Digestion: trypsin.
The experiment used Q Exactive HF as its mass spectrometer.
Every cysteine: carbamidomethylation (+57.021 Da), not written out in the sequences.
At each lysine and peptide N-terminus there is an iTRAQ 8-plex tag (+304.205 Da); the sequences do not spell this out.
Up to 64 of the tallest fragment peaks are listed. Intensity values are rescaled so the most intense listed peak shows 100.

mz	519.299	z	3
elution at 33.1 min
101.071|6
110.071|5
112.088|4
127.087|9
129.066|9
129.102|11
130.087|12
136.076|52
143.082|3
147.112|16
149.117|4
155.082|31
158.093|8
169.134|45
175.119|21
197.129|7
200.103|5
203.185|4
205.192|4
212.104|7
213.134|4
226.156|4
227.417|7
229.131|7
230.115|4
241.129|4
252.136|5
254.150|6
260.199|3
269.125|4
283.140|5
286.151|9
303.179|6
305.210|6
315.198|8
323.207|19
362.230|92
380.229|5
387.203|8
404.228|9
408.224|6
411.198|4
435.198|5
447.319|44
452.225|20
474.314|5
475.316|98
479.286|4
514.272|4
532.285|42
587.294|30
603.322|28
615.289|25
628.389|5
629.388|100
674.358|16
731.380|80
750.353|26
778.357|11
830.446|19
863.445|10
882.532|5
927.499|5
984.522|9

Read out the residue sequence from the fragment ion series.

The precursor sits at m/z 519.299 with charge 3+, so the neutral mass is 1554.875 Da.

We read the y series from the C-terminus, starting from water plus a proton (19.018):
y1 175.119: +156.101 = R
y(n) 303.179: +128.060 = a gap that fits Q, or A + G (order open)
y(n) 404.228: +101.049 = T
y(n) 532.285: +128.057 = a gap that fits Q, or A + G (order open)
y(n) 603.322: +71.037 = A
y(n) 674.358: +71.036 = A
y(n) 731.380: +57.022 = G
y(n) 830.446: +99.066 = V
y(n) 927.499: +97.053 = P
y(n) 984.522: +57.023 = G
MH+ exceeds the last y ion by 571.36, corresponding to an unread stretch

b fragments, read from the N-terminus, starting with one proton (1.007):
b1 362.230: +361.223 = G with the terminal +304.21
b2 475.316: +113.086 = L/I
b4 629.388: +154.072 = a gap that fits G + P (order open)
b(n) 882.532: +253.144 = a gap that fits P + R (order open)

From b 475.316, y 984.522 and the neutral mass: 97.05 = P

These steps get as far as GLPGPVGAA<gap 128.057>T<gap 128.060>R, leaving the gaps open. Each L may be isoleucine.

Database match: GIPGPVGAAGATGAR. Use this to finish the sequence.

128.057 = GA (calculated 128.059)
128.060 = GA (calculated 128.059)
Its calculated mass is 1554.878 Da, and the precursor gives 1554.875.

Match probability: 99%
Peak annotations:
  101.071 internal GA-CO
  112.088 imm R-NH3
  127.087 internal PG-CO
  129.066 internal GA
  143.082 internal AA
  155.082 internal PG
  158.093 y1-NH3+
  169.134 internal PV-CO
  175.119 y1+
  197.129 internal PV
  200.103 internal GAA
  212.104 internal GAT-H2O
  229.131 y2-NH3+
  230.115 internal GAT
  252.136 internal PGP
  254.150 internal GPV
  286.151 y3-NH3+
  303.179 y3+
  305.210 tag ion
  362.230 b1+
  387.203 y4-NH3+
  404.228 y4+
  408.224 internal PGPVG
  447.319 a2+
  475.316 b2+
  514.272 y6-H2O+
  532.285 y6+
  603.322 y7+
  629.388 b4+
  674.358 y8+
  731.380 y9+
  830.446 y10+
  882.532 b7+
  927.499 y11+
  984.522 y12+